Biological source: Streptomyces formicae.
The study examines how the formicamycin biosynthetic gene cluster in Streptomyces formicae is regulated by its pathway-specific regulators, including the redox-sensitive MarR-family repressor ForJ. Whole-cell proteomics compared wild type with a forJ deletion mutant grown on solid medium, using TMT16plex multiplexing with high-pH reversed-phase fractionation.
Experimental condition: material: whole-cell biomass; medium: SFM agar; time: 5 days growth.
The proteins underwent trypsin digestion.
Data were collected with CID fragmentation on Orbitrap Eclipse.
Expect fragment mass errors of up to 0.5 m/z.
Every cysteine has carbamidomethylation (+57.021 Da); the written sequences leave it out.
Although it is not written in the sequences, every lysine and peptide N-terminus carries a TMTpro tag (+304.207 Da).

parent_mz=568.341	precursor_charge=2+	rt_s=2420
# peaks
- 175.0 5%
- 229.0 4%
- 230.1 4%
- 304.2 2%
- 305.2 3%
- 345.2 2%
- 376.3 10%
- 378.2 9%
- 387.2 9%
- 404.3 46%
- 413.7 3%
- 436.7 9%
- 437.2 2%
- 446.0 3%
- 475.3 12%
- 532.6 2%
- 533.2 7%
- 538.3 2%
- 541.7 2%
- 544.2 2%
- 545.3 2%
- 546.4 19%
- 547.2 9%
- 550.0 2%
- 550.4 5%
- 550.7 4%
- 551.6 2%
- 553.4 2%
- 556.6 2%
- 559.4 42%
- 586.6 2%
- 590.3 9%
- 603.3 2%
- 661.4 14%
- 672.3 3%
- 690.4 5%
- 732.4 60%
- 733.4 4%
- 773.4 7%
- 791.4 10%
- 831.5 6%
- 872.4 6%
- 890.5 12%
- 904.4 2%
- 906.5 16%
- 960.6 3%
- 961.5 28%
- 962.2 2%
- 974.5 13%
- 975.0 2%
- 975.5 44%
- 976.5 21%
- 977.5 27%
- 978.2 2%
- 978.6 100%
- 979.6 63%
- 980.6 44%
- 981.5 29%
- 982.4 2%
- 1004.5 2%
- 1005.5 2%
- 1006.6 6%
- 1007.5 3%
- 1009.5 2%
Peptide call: VAAGSTVAR
Certainty: confident
Competing matches: none
Molecular formula: C42[13C]7H87N13[15N]2O15
Intensity explained: 39%
Backbone bonds with an ion: 8 of 8
Source protein: Uncharacterized protein (KY5_2592, A0A291Q758)
Neutral mass: 1134.667 Da
Residues whose order the peaks leave open: none
Labelled peaks:
175.0: y1+
229.0: y2-NH3+
345.2: y3+
376.3: a1+
404.3: b1+
475.3: b2+
546.4: b3+
559.4: precursor-H2O++
590.3: y6+
603.3: b4+
661.4: y7+
672.3: b5-H2O+
690.4: b5+
732.4: y8+
733.4: y8+ iso1
773.4: b6-H2O+
791.4: b6+
872.4: b7-H2O+
890.5: b7+
961.5: b8+